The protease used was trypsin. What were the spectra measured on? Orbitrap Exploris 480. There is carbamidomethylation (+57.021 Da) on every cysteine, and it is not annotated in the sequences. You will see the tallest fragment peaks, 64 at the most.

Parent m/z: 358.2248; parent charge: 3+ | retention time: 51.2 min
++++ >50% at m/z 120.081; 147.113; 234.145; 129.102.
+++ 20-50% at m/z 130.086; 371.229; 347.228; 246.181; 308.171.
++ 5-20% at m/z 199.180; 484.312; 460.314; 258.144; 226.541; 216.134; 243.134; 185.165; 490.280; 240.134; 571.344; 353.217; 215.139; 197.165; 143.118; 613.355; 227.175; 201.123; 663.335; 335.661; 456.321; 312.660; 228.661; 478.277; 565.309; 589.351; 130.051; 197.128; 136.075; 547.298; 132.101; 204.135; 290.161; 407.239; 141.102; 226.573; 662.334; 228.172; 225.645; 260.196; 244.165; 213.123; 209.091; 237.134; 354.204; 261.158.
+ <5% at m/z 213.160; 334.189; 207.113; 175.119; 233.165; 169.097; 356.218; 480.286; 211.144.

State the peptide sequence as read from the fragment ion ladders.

In neutral form, the 3+ precursor at m/z 358.2248 has a mass of 1071.653 Da.

y ladder, starting at 19.018 for water plus a proton, read from the C-terminus:
y1 147.113: +128.095 = K
y2 234.145: +87.032 = S
y3 347.228: +113.083 = L/I
y4 460.314: +113.086 = L/I
y5 589.351: +129.037 = E
MH+ - last y ion: 483.31 = a gap, left open

b ions read from the N-terminal end; the starting point is a proton (1.007):
b2 258.144: +257.137 = possibly E + K, or R + T (order not shown)
b3 371.229: +113.085 = L/I
b4 484.312: +113.083 = L/I
b5 613.355: +129.043 = E

These singly charged ions give only part of the sequence: [257.137 Da]LLELLSK. Any L could be I.

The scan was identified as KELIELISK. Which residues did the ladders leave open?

The gap of 257.137 is KE, calculated 257.138.
Total: 1071.654 Da calculated, 1071.653 Da from the precursor.

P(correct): 0.99
Assignments: 129.102: y1-H2O, 130.086: y1-NH3, 147.113: y1, 199.180: LI-CO internal, 201.123: IS internal, 215.139: EL-CO internal, 216.134: y2-H2O, 227.175: LI internal, 234.145: y2, 240.134: b2-H2O, 243.134: EL internal, 258.144: b2, 347.228: y3, 353.217: b3-H2O, 354.204: b3-NH3, 356.218: ELI internal, 371.229: b3, 456.321: a4, 460.314: y4, 484.312: b4, 571.344: y5-H2O, 589.351: y5, 613.355: b5
Apparently also in the isolation window: GIHVASFIVK, charge 3, m/z 357.55; its peaks: 246.181: y2, 308.171: b3, 407.239: b4, 478.277: b5, 565.309: b6